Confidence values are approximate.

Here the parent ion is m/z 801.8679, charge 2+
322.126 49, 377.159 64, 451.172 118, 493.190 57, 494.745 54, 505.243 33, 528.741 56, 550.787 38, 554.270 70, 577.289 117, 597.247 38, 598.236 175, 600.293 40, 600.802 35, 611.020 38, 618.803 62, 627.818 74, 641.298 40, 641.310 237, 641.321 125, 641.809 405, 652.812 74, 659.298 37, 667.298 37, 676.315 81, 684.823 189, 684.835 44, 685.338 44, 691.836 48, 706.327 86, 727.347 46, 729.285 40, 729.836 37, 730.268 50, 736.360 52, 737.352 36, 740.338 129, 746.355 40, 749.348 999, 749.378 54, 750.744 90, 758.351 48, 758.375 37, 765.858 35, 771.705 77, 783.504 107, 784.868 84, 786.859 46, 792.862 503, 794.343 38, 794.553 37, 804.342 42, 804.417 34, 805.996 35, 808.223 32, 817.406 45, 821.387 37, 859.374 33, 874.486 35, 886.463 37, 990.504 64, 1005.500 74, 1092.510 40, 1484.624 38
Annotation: y3 = 322.126, y4 = 451.172, y5 = 598.236, y6 = 729.285, y12^2 = 729.836, y13^2 = 758.351, b7 = 746.355, b9 = 1005.500, b11^2 = 641.310, b12^2 = 684.823, b13^2 = 749.348, b9-NH3^2 = 494.745, b12-NH3^2 = 676.315, b13-H2O^2 = 740.338, p-H2O^2 = 792.862
Top hit: SGMEGRKKMFESES
Confidence: 99%
Precursor mass error: +2.2 ppm
Share of listed intensity explained: 49%
Backbone bonds with an ion: 9 of 13
Neutral mass: 1601.721 Da
Order not shown by the fragments: M3-K7

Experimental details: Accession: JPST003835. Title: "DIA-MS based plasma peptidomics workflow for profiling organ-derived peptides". The analysed material came from Mus musculus. Sample details: material: muscle; extract: endogenous peptide extract. No protease was added before measurement. Mass spectrometer used: timsTOF HT.